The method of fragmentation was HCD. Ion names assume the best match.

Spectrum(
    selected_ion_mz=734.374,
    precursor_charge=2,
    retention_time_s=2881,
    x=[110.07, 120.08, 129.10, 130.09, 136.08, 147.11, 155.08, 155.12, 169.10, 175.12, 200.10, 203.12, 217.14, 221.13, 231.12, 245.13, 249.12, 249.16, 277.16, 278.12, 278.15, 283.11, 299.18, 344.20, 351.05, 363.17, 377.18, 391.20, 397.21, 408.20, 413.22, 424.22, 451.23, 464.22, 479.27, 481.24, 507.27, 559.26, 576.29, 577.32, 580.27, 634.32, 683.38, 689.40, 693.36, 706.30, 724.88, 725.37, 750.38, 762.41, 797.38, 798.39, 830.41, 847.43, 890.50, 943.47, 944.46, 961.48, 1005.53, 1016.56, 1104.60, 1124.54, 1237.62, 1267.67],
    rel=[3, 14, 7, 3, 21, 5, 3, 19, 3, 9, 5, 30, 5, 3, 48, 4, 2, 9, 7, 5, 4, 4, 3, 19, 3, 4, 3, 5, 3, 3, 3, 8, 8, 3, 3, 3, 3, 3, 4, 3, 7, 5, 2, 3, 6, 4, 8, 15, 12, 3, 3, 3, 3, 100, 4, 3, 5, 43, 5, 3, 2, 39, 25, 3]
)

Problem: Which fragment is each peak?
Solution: 175.12: y1 | 451.23: y3 | 580.27: y4 | 693.36: y5 | 750.38: y6 | 847.43: y7 | 424.22: y7^2 | 961.48: y8 | 481.24: y8^2 | 1124.54: y9 | 1237.62: y10 | 231.12: b2 | 344.20: b3 | 507.27: b4 | 830.41: y7-NH3 | 943.47: y8-H2O | 944.46: y8-NH3 | 203.12: a2 | 479.27: a4 | 155.08: internal PG | 217.14: internal ML-CO | 245.13: internal ML | 249.16: internal LY-CO | 277.16: internal LY | 278.12: internal YN | 391.20: internal LYN | 397.21: internal PGLE | 408.20: internal MLY | 120.08: F immonium | 136.08: Y immonium

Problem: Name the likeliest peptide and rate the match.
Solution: VMLYNPGLEFER - firm

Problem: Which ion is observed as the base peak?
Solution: That peak, m/z 847.43, is y7: the last 7 residues (PGLEFER), charge 1+.